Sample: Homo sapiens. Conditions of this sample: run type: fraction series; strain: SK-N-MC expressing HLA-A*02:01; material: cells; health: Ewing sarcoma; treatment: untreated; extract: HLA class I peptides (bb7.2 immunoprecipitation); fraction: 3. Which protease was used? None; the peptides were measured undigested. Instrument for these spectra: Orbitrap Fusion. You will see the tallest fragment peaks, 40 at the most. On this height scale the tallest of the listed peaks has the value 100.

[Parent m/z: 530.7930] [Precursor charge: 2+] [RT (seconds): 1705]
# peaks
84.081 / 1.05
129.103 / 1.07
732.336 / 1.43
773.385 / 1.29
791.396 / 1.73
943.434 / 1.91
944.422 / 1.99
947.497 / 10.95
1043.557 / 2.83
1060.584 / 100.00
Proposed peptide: unidentified